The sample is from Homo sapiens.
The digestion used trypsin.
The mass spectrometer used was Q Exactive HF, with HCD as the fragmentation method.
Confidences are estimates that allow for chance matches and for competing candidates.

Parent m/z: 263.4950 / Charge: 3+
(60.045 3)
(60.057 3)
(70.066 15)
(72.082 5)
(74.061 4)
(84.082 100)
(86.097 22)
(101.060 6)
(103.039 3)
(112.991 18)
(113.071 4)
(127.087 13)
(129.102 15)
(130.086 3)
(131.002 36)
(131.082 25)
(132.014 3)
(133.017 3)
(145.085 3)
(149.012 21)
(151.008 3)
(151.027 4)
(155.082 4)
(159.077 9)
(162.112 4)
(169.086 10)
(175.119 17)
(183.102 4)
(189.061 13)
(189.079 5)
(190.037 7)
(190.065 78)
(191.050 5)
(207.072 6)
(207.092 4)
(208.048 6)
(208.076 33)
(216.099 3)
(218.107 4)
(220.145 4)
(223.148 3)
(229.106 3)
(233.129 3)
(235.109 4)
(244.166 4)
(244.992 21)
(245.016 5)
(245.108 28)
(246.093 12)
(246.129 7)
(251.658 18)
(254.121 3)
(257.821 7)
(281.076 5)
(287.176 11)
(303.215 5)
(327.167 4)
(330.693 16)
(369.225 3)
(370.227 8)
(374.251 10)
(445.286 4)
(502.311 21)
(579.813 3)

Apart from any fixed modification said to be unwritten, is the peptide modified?
Nope.

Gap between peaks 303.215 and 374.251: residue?
The gap is 71.036, which matches alanine (A), residue mass 71.037.

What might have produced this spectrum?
{"KSAGAAKR": "99%"}

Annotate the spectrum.
y1 at 175.119 | y2 at 303.215 | y3 at 374.251 | y4 at 445.286 | y4²⁺ at 223.148 | y5 at 502.311 | y5²⁺ at 251.658 | y7²⁺ at 330.693 | b4-NH3 at 327.167 | precursor-NH3³⁺ at 257.821 | S immonium at 60.045 | K-NH3 immonium at 84.082

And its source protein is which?
Histone H1.4 (H1-4, P10412), residues 26 to 33.

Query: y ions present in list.
y1, y2, y3, y4, y5 and y7.